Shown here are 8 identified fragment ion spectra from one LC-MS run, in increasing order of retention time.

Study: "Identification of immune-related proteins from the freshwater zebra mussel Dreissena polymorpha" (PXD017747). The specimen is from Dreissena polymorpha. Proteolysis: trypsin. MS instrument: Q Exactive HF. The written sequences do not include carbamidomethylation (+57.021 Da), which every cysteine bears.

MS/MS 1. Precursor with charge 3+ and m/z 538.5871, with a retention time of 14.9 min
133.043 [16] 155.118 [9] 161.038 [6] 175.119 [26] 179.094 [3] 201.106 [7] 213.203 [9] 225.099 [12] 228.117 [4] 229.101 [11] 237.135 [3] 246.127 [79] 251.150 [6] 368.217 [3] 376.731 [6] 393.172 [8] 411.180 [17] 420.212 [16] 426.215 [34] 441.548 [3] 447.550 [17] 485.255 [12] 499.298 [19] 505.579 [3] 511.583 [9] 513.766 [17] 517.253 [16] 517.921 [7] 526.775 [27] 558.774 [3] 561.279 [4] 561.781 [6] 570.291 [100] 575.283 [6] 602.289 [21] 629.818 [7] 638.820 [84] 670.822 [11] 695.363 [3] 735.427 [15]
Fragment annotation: 133.043 [a(1)], 175.119 [y(1)], 246.127 [a(2)], 368.217 [y(6)-17^2+], 376.731 [y(6)^2+], 393.172 [b(3)-18], 411.180 [b(3)], 447.550 [y(11)^3+], 485.255 [y(8)^2+], 499.298 [y(4)], 517.253 [p-64^3+], 526.775 [y(9)-64^2+], 558.774 [y(9)^2+], 570.291 [y(10)-64^2+], 602.289 [y(10)^2+], 638.820 [y(11)-64^2+], 670.822 [y(11)^2+], 735.427 [y(6)-17]
Matches:
#1 CLHSM(ox)GCPRPVQR [99%]
Formula: C64H108N24O19S3
Backbone bonds with an ion: 7 of 12

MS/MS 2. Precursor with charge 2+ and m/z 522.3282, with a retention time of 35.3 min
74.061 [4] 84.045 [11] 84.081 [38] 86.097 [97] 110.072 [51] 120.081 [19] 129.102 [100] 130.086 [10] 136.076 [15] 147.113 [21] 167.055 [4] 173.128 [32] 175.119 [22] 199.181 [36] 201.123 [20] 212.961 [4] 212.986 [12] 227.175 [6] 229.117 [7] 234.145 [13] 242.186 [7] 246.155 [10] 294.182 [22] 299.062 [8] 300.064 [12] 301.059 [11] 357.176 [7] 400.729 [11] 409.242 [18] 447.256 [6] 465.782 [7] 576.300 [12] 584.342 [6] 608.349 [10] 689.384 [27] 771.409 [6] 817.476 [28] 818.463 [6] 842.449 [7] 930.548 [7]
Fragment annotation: 84.045 [immonium E-18], 84.081 [immonium K-17], 86.097 [immonium L/I], 129.102 [y(1)-18], 130.086 [y(1)-17], 147.113 [y(1)], 199.181 [a(2)], 227.175 [b(2)], 234.145 [y(2)], 357.176 [internal LEN], 400.729 [y(7)-17^2+], 409.242 [y(7)^2+], 447.256 [y(4)], 465.782 [y(8)^2+], 576.300 [y(5)], 689.384 [y(6)], 817.476 [y(7)]
Matches:
#1 LLKLENVSK [99%]
Formula: C47H86N12O14
Backbone bonds with an ion: 7 of 8

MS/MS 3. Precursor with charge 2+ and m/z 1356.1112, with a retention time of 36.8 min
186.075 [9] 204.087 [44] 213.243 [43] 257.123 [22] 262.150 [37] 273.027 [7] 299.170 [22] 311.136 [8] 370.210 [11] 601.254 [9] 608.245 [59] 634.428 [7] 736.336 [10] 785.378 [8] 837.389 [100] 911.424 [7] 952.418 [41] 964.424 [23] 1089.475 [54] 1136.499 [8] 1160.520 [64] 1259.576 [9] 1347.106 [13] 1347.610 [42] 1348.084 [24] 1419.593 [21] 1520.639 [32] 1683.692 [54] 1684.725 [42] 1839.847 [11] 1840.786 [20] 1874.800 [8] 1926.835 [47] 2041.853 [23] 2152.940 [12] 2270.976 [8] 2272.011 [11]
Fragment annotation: 257.123 [internal ANA], 262.150 [y(2)], 299.170 [b(3)], 370.210 [b(4)], 608.245 [y(5)], 736.336 [y(6)], 785.378 [b(8)], 837.389 [y(7)], 911.424 [b(10)-18], 952.418 [y(8)], 1089.475 [y(9)], 1160.520 [y(10)], 1259.576 [y(11)], 1347.106 [p-18^2+], 1347.610 [p-17^2+], 1419.593 [y(12)], 1520.639 [y(13)], 1683.692 [y(14)], 1839.847 [y(16)], 1874.800 [b(18)], 1926.835 [y(17)], 2041.853 [y(18)], 2152.940 [y(19)-17], 2270.976 [y(20)]
Matches:
#1 IANAATQDSGVYTCVAHDTKGCESR [99%]
Formula: C109H175N35O42S2
Backbone bonds with an ion: 17 of 24

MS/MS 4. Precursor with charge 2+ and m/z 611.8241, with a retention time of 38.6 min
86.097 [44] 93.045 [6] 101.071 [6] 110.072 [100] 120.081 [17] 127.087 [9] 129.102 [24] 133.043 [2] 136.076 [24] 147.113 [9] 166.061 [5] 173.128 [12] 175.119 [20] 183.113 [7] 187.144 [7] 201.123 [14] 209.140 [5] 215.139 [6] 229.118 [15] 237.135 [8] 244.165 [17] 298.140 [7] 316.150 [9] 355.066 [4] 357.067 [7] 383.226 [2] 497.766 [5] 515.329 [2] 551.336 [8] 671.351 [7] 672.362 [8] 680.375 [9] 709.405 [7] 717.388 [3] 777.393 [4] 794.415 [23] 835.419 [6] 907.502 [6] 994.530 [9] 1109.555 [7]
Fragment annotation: 86.097 [immonium L/I], 120.081 [immonium F], 175.119 [y(1)], 201.123 [a(2)], 229.118 [b(2)], 298.140 [b(3)-18], 316.150 [b(3)], 497.766 [y(8)^2+], 551.336 [y(4)], 680.375 [y(5)], 777.393 [y(6)-17], 794.415 [y(6)], 907.502 [y(7)], 994.530 [y(8)], 1109.555 [y(9)]
Matches:
#1 LDSLNETFKR [99%]
Formula: C53H87N15O18
Backbone bonds with an ion: 7 of 9

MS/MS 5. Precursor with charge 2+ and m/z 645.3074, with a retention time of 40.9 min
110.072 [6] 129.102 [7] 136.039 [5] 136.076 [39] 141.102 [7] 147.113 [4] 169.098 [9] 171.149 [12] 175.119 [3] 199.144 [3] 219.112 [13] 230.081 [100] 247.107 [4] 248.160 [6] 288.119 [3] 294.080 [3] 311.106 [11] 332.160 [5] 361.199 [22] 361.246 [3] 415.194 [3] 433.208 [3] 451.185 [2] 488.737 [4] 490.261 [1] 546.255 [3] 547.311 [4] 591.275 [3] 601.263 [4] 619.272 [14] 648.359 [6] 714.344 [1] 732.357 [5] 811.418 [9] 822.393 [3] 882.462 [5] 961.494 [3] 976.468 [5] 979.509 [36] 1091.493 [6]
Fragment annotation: 129.102 [y(1)-18], 136.076 [immonium Y], 147.113 [y(1)], 247.107 [b(2)-64], 248.160 [y(2)], 288.119 [internal TGE], 311.106 [b(2)], 332.160 [internal PAY], 361.246 [y(3)], 433.208 [internal PAYT], 451.185 [internal YTGE], 490.261 [y(9)^2+], 547.311 [y(5)], 619.272 [internal PAYTGE], 648.359 [y(6)], 811.418 [y(7)], 882.462 [y(8)], 961.494 [y(9)-18], 979.509 [y(9)]
Matches:
#1 YM(ox)PAYTGEITK [99%]
Formula: C58H88N12O19S
Backbone bonds with an ion: 8 of 10

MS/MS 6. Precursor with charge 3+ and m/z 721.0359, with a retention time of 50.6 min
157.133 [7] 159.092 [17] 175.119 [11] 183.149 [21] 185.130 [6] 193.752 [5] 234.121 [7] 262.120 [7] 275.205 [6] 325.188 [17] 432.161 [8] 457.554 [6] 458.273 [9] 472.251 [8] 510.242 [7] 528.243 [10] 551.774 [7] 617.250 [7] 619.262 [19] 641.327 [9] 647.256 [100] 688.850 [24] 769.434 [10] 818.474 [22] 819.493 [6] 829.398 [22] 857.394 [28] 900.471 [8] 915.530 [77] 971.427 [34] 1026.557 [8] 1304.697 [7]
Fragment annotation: 275.205 [y(2)], 325.188 [internal PIN], 432.161 [b(3)], 458.273 [y(8)^2+], 472.251 [internal PINF], 528.243 [internal PPTTM], 619.262 [a(5)], 641.327 [internal PPTTMI], 647.256 [b(5)], 818.474 [y(7)], 829.398 [a(7)], 857.394 [b(7)], 915.530 [y(8)], 971.427 [b(8)], 1026.557 [y(9)-17], 1304.697 [y(11)]
Matches:
#1 RCDSQPINFQPPTTMIKK [90%]
Formula: C93H153N27O28S2
Backbone bonds with an ion: 7 of 17

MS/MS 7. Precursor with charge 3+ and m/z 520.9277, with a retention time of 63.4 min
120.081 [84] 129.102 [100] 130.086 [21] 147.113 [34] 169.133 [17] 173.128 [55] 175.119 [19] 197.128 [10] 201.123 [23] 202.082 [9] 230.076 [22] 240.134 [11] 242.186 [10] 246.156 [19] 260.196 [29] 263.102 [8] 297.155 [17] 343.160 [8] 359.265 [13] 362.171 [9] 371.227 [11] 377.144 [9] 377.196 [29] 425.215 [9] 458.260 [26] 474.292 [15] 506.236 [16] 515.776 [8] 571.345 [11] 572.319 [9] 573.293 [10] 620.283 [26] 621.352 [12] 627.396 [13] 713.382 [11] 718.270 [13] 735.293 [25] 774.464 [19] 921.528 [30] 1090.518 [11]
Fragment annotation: 175.119 [y(1)], 202.082 [a(2)], 230.076 [b(2)], 246.156 [y(2)], 343.160 [b(3)], 371.227 [internal IKE], 377.196 [y(3)], 506.236 [y(4)], 620.283 [y(5)], 713.382 [b(6)], 1090.518 [y(9)]
Matches:
#1 NDIKELLDNEMAR [99%]
Formula: C64H109N19O24S
Backbone bonds with an ion: 9 of 12

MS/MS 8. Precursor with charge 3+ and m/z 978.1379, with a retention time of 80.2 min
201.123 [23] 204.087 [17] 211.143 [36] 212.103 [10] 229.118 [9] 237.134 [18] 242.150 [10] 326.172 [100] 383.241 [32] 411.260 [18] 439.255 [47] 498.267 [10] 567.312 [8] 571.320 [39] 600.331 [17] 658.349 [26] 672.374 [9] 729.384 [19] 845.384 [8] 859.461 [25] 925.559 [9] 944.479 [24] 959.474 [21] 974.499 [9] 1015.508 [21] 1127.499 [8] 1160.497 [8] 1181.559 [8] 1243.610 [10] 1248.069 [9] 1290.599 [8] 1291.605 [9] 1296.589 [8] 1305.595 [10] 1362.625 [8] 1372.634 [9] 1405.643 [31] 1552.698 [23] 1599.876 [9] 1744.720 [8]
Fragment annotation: 211.143 [b(2)], 326.172 [internal PLD], 383.241 [y(3)], 411.260 [a(4)], 439.255 [b(4)], 498.267 [y(4)], 567.312 [internal PLDIQ], 845.384 [y(14)^2+], 859.461 [y(7)], 974.499 [y(8)], 1015.508 [b(9)], 1243.610 [b(11)], 1290.599 [y(11)], 1291.605 [y(11) M+1], 1296.589 [y(22)-17^2+], 1405.643 [y(12)], 1552.698 [y(13)]
Matches:
#1 IPLDIQYGDIDHFDANMDFTLDHVK [90%]
Formula: C132H194N32O42S
Backbone bonds with an ion: 11 of 24